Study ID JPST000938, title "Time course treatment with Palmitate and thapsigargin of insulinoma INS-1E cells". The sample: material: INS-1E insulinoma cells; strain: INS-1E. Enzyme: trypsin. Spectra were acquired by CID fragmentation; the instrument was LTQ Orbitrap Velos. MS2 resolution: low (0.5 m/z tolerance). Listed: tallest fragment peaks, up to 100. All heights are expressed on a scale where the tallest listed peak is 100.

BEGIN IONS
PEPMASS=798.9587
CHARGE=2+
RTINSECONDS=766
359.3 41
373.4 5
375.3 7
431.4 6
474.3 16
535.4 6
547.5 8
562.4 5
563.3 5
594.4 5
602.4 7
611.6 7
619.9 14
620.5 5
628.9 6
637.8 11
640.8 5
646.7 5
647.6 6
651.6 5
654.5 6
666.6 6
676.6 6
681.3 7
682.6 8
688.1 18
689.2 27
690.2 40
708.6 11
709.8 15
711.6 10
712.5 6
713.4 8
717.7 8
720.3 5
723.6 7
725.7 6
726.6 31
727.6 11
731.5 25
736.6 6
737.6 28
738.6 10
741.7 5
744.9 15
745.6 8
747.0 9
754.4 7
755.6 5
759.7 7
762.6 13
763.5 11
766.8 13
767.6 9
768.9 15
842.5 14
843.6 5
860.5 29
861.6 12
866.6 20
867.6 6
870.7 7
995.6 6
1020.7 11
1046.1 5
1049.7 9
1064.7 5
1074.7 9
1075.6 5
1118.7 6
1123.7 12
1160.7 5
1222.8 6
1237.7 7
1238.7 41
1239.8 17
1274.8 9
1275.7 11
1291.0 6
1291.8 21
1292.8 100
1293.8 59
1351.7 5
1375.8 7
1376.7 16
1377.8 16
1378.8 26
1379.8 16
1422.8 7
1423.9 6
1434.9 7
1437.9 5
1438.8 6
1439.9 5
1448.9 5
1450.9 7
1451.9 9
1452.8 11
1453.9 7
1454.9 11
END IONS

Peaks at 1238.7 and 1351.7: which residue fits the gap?
The difference is 113.0, which corresponds to leucine or isoleucine (L/I), residue mass 113.1.

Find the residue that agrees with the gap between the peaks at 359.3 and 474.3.
Gap 115.0: aspartate (D), residue mass 115.0.

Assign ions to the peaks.
359.3 y3
474.3 y4
713.4 y6-H2O
731.5 y6
737.6 b1
738.6 b1 isotope
842.5 y7-H2O
843.6 y7-H2O isotope
860.5 y7
861.6 y7 isotope
866.6 b2
867.6 b2 isotope
1123.7 b4
1238.7 b5
1239.8 b5 isotope
1351.7 b6
1422.8 b7
1423.9 b7 isotope

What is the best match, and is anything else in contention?
(itraq8)-K(itraq8)EQEDLAR [near certain]

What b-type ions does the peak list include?
b1, b2, b4, b5, b6 and b7.

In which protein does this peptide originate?
ADP-ribosylation factor GTPase-activating protein 3 (Arfgap3, Q4KLN7, Rattus norvegicus), residues 257 to 264; it is shared, with other genes numbering 1.

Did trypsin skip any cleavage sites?
1 missed: after K1.

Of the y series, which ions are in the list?
y3, y4, y6 and y7.